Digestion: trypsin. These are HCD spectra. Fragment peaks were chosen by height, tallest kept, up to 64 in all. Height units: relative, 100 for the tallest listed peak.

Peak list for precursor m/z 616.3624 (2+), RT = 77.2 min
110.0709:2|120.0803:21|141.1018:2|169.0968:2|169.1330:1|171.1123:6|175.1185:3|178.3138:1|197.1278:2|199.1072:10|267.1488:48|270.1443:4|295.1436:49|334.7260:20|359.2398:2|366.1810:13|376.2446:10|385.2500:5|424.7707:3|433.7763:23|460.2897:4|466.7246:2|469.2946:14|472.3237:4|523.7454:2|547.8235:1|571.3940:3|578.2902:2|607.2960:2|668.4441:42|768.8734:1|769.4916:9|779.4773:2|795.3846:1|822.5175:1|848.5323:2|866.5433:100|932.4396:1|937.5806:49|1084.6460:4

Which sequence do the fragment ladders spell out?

Since the precursor at m/z 616.3624 has charge 2+, its neutral mass is 1230.710 Da.

With water plus a proton (19.018) as the starting point, the y ladder from the C-terminus reads:
y1 175.1185: +156.1007 = R
y3 359.2398: +184.1213 = perhaps A + L/I (order unknown)
y4 472.3237: +113.0839 = L/I
y5 571.3940: +99.0703 = V
y6 668.4441: +97.0501 = P
y7 769.4916: +101.0475 = T
y8 866.5433: +97.0517 = P
y9 937.5806: +71.0373 = A
y10 1084.6460: +147.0654 = F
From: last y ion; to: whole peptide (MH+); difference: 147.07 = F

Reading the b ions from the N-terminus, with a proton (1.007) as the start:
b2 295.1436: +294.1363 = possibly F + F
b3 366.1810: +71.0374 = A

The steps fix FFAPTPVL(184.1213 Da)R, where a mass stands for residues that they leave open. Mass does not tell L from I, so L stands for either.

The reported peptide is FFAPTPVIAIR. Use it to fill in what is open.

184.1213 = AI (calculated 184.121)
The whole peptide comes to 1230.712 Da, against 1230.710 measured.

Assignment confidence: 99%
Annotation:
- 175.1185: y1
- 359.2398: y3
- 472.3237: y4
- 571.3940: y5
- 668.4441: y6
- 334.7260: y6^2
- 769.4916: y7
- 385.2500: y7^2
- 866.5433: y8
- 433.7763: y8^2
- 937.5806: y9
- 469.2946: y9^2
- 1084.6460: y10
- 295.1436: b2
- 366.1810: b3
- 376.2446: y7-H2O^2
- 848.5323: y8-H2O
- 424.7707: y8-H2O^2
- 460.2897: y9-H2O^2
- 267.1488: a2
- 141.1018: AP-CO internal
- 169.0968: AP internal
- 169.1330: PV-CO internal
- 171.1123: PT-CO internal
- 197.1278: PV internal
- 199.1072: PT internal
- 270.1443: APT internal
- 120.0803: imm F